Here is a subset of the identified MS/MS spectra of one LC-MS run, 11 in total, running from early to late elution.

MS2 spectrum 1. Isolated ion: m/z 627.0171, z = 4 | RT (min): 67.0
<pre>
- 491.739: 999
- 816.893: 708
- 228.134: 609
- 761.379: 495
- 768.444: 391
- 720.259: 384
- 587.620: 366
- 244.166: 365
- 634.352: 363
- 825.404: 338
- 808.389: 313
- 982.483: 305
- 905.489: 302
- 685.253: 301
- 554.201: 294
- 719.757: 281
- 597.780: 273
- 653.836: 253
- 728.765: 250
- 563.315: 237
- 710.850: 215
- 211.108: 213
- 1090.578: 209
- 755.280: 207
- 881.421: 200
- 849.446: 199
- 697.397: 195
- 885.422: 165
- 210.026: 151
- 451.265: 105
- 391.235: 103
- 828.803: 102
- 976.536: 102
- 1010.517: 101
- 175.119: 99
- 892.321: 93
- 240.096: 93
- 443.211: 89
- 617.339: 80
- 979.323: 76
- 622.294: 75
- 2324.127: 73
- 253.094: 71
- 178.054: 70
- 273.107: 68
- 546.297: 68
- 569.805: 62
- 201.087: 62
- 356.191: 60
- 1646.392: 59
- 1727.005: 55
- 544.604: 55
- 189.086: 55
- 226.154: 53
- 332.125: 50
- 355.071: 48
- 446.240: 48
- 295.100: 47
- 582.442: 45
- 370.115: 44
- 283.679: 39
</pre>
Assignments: 244.166 [y2], 391.235 [y3], 563.315 [y5], 634.352 [y6], 849.446 [y9], 979.323 [b8], 554.201 [b9^2], 685.253 [b11^2], 728.765 [b12^2], 828.803 [b14^2], 226.154 [y2-H2O], 546.297 [y5-NH3], 617.339 [y6-NH3], 719.757 [b12-H2O^2], 720.259 [b12-NH3^2], 755.280 [b13-H2O^2], 892.321 [b16-NH3^2], 189.086 [a2]
Rank 1: SEDHHDEEQFDSAESGAAATFPK (confidence 90%)
Calculated monoisotopic mass: 2504.0364 Da; Explained intensity: 30%; Protein match: Eukaryotic translation initiation factor 5A-1 (iff-1, P34563); Protein positions: 2-24; Species: Caenorhabditis elegans; Measured neutral mass: 2504.039 Da; Residues whose order the peaks leave open: S1-E8, F10-D11, A13-E14, S15-A17, A19-T20, P22-K23
Apparently also in the isolation window: VQQTDSQNAHAVFYLR/3 at m/z 626.32, with 175.119 [y1], 228.134 [b2], 356.191 [b3], 451.265 [y3], 697.397 [y5], 976.536 [y8], 1090.578 [y9]

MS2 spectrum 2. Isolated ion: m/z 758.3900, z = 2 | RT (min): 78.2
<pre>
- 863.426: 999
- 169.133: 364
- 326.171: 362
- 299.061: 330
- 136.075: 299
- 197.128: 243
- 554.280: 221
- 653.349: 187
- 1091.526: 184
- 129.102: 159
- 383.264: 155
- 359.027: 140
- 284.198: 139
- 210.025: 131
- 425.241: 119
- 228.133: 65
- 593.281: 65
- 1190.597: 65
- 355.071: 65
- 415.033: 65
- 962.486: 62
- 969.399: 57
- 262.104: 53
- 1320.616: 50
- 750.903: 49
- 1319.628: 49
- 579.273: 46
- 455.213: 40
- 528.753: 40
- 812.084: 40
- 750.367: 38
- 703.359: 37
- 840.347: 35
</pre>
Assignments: 863.426 [y7], 962.486 [y8], 1091.526 [y9], 1190.597 [y10], 1319.628 [y11], 197.128 [b2], 326.171 [b3], 425.241 [b4], 554.280 [b5], 653.349 [b6], 169.133 [a2], 136.075 [Y immonium]
Rank 1: PVEVEVPPTTYER (confidence 90%)
Calculated monoisotopic mass: 1514.7617 Da; Explained intensity: 64%; Protein match: Cytochrome oxidase c subunit VIb (cox-6b, Q9BL34); Protein positions: 2-14; Species: Caenorhabditis elegans; Measured neutral mass: 1514.765 Da; Residues whose order the peaks leave open: P1-V2, P7-R13

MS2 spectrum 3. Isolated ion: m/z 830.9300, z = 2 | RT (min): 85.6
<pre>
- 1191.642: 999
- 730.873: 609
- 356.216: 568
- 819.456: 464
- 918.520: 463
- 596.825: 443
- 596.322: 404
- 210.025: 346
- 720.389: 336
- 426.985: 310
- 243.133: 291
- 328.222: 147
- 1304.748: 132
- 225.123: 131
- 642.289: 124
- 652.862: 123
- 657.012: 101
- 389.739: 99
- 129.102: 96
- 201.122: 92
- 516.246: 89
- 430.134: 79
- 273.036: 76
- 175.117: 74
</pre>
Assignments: 720.389 [y7], 819.456 [y8], 918.520 [y9], 1191.642 [y11], 596.322 [y11^2], 730.873 [y14^2], 201.122 [b2], 129.102 [y1-H2O], 642.289 [PDGC[Carbamidomethyl]IV internal], 596.825 [y11^2 13C]
Rank 1: LSPDGC[Carbamidomethyl]IVVTSSIQGK (confidence 90%)
Calculated monoisotopic mass: 1659.8502 Da; Explained intensity: 61%; Measured neutral mass: 1659.845 Da; Residues whose order the peaks leave open: L1-S2, P3-G5, C6-I7, T10-K16

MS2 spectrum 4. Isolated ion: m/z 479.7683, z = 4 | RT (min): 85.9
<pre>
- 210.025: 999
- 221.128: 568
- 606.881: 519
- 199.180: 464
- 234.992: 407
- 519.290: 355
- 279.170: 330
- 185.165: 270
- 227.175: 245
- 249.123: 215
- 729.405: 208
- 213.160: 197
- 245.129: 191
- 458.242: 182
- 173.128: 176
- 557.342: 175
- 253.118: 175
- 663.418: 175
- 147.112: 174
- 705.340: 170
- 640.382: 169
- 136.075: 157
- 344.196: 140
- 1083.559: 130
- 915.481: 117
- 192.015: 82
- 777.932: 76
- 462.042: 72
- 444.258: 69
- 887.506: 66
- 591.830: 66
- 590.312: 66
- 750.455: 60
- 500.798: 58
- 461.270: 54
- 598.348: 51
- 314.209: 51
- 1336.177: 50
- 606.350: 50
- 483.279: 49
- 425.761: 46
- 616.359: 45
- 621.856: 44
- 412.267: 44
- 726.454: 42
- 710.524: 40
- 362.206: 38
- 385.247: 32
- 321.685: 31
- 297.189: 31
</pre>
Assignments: 147.112 [y1], 461.270 [y4], 590.312 [y5], 705.340 [y6], 915.481 [y8], 458.242 [y8^2], 1083.559 [y10], 729.405 [y13^2], 777.932 [y14^2], 249.123 [b2], 362.206 [b3], 344.196 [b3-H2O], 221.128 [a2], 297.189 [KPA internal], 640.382 [PFVKPA internal]
Rank 1: TFIPFVKPAPIDEDAKK (confidence 99%)
Calculated monoisotopic mass: 1915.0455 Da; Explained intensity: 28%; Protein match: Probable serine--tRNA ligase, cytoplasmic (sars-1, Q18678); Protein positions: 466-482; Species: Caenorhabditis elegans; Measured neutral mass: 1915.044 Da; Residues whose order the peaks leave open: T1-F2, F5-K7, P8-A9, P10-I11, D14-K16

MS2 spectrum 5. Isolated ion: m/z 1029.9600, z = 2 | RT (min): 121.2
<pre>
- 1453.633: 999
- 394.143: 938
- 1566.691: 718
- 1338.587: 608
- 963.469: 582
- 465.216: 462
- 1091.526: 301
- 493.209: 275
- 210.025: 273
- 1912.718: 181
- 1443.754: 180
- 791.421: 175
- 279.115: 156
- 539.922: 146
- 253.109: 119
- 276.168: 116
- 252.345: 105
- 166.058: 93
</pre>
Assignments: 276.168 [y2], 791.421 [y7], 963.469 [y9], 1091.526 [y11], 1338.587 [y13], 1566.691 [y15], 279.115 [b2], 394.143 [b3], 493.209 [b4], 465.216 [a4]
Rank 1: MFDVIDC[Carbamidomethyl]SGAGDVDTSITR (confidence 99%)
Calculated monoisotopic mass: 2057.9034 Da; Explained intensity: 67%; Protein match: Tripeptidyl-peptidase 2 (tpp-2, Q09541); Protein positions: 113-131; Species: Caenorhabditis elegans; Measured neutral mass: 2057.905 Da; Residues whose order the peaks leave open: M1-F2, I5-D6, C7-S8, G9-A10, G11-D12, V13-I17, T18-R19

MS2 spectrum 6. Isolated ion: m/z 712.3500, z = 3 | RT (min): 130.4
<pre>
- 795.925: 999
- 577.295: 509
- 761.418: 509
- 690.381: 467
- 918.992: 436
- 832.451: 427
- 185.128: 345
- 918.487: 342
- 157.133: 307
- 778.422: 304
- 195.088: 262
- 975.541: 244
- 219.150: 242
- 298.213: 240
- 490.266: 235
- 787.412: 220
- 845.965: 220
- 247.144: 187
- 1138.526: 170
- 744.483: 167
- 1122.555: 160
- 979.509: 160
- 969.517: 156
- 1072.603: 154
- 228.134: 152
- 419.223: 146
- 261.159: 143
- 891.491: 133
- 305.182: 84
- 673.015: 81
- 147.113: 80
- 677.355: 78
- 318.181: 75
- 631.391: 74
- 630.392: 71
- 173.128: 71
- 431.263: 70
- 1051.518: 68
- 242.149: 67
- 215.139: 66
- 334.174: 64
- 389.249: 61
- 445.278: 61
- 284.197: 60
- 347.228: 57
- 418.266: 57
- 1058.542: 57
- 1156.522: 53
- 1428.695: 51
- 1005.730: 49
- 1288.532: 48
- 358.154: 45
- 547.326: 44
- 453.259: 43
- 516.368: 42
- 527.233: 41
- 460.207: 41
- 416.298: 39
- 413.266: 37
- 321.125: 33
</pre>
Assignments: 147.113 [y1], 305.182 [y3], 419.223 [y4], 490.266 [y5], 577.295 [y6], 690.381 [y7], 761.418 [y8], 832.451 [y9], 979.509 [y10], 334.174 [b3], 1156.522 [b13], 1138.526 [b13-H2O]
Rank 1: SVFGSGFTSGGATFAALSANSAK (confidence 90%)
Calculated monoisotopic mass: 2134.0331 Da; Explained intensity: 29%; Protein match: Nuclear Pore complex Protein (npp-9, Q86G90); Protein positions: 668-690; Species: Caenorhabditis elegans; Measured neutral mass: 2134.028 Da; Residues whose order the peaks leave open: S1-F3, G4-T13, S21-A22

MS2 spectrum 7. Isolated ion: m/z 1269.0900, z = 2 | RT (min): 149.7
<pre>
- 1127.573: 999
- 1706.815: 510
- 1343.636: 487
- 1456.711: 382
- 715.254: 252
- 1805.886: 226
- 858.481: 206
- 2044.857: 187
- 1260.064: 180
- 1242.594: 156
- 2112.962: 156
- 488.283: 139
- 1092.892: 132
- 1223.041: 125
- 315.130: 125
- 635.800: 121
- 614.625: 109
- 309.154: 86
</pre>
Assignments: 488.283 [y4], 858.481 [y7], 1127.573 [y10], 1242.594 [y11], 1343.636 [y12], 1456.711 [y13], 1706.815 [y15], 1805.886 [y16], 315.130 [b3], 715.254 [b6-NH3], 1260.064 [precursor-H2O^2]
Rank 1: QDAC[Carbamidomethyl]WAVSYLTDGPDEQIELAR (confidence 90%)
Calculated monoisotopic mass: 2536.1540 Da; Explained intensity: 80%; Protein match: Importin subunit alpha-2 (ima-2, P91276); Protein positions: 279-300; Species: Caenorhabditis elegans; Measured neutral mass: 2536.165 Da; Residues whose order the peaks leave open: Q1-A3, C4-A6, S8-Y9, G13-D15, E16-I18, E19-R22

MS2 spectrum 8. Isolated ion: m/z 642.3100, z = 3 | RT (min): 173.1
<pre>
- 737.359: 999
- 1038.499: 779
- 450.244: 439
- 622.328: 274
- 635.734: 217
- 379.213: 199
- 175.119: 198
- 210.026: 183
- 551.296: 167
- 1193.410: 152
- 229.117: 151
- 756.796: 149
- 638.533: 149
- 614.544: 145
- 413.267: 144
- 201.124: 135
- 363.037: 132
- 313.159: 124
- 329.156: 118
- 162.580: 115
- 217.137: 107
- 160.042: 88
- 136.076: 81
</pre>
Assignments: 175.119 [y1], 379.213 [y3], 450.244 [y4], 551.296 [y5], 622.328 [y6], 737.359 [y7], 1038.499 [y10], 201.124 [ID-CO internal], 229.117 [ID internal]
Rank 1: MDTGLNAAIGMIDATAGFR (confidence 90%)
Calculated monoisotopic mass: 1923.9183 Da; Explained intensity: 64%; Protein match: C-type lectin domain-containing protein (clec-65, O45443); Protein positions: 119-137; Species: Caenorhabditis elegans; Measured neutral mass: 1923.908 Da; Residues whose order the peaks leave open: M1-I9, G10-I12, G17-F18

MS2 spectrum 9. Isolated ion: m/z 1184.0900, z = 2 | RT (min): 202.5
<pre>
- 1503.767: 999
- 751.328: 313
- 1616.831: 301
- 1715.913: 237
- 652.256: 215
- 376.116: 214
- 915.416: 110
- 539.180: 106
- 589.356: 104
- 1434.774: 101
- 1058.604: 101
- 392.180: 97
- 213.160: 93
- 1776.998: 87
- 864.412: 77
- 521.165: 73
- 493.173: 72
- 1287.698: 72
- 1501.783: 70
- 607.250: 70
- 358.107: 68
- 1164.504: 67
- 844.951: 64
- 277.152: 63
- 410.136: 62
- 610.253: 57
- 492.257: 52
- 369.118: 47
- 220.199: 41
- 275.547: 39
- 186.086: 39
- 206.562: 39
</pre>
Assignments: 589.356 [y5], 1503.767 [y13], 1616.831 [y14], 1715.913 [y15], 376.116 [b3], 539.180 [b4], 652.256 [b5], 751.328 [b6], 864.412 [b7], 358.107 [b3-H2O], 521.165 [b4-H2O], 213.160 [IV internal], 277.152 [YI internal], 392.180 [DYI internal], 410.136 [MDY internal]
Rank 1: EMDYIVLPIDMETIDTLVEK (confidence 90%)
Calculated monoisotopic mass: 2366.1637 Da; Explained intensity: 73%; Protein match: Vitellogenin-5 (vit-5, P06125); Protein positions: 775-794; Species: Caenorhabditis elegans; Measured neutral mass: 2366.165 Da; Residues whose order the peaks leave open: E1-D3, P8-D15, T16-K20

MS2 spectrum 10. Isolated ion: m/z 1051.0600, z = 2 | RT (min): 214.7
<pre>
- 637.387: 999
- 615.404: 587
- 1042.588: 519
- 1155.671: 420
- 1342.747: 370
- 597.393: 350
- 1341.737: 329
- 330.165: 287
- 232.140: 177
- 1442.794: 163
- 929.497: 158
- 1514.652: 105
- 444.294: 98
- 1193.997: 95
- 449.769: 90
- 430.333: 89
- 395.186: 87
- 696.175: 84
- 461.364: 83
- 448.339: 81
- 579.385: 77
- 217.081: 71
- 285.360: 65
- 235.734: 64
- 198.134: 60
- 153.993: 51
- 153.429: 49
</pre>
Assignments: 232.140 [y2], 444.294 [y4], 929.497 [y8], 1042.588 [y9], 1155.671 [y10], 1341.737 [y11], 1442.794 [y12], 217.081 [b2], 330.165 [b3], 1342.747 [y11 13C]
Rank 1: TDLLDTTWILENLELVGR (confidence 99%)
Calculated monoisotopic mass: 2100.1103 Da; Explained intensity: 46%; Protein match: Non-structural maintenance of chromosomes element 4 (CELE_F14H3.6, O45367); Protein positions: 102-119; Species: Caenorhabditis elegans; Measured neutral mass: 2100.105 Da; Residues whose order the peaks leave open: T1-D2, L4-T6, E11-E14, L15-V16, G17-R18

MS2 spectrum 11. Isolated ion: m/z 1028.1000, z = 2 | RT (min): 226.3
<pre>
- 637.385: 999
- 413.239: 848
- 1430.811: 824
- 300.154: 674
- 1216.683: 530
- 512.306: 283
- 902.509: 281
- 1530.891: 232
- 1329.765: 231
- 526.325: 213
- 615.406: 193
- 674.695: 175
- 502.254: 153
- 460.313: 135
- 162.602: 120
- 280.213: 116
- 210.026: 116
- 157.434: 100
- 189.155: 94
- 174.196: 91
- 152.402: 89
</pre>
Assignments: 460.313 [y4], 902.509 [y8], 1216.683 [y11], 1329.765 [y12], 1430.811 [y13], 300.154 [b3], 413.239 [b4], 526.325 [b5]
Rank 1: IDALLVTLSNLEAEISLLK (confidence 90%)
Calculated monoisotopic mass: 2054.1875 Da; Explained intensity: 57%; Protein match: Intermediate filament protein ifa-1 (ifa-1, P90901); Protein positions: 172-190; Species: Caenorhabditis elegans; Measured neutral mass: 2054.185 Da; Residues whose order the peaks leave open: I1-A3, S9-L11, E12-I15, S16-K19

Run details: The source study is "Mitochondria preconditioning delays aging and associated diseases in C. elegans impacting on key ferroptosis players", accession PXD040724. This one is from Caenorhabditis elegans. Sample details: material: whole worms; extract: tryptic digest of worm lysate. Protease used: trypsin. MS/MS acquired on Q Exactive.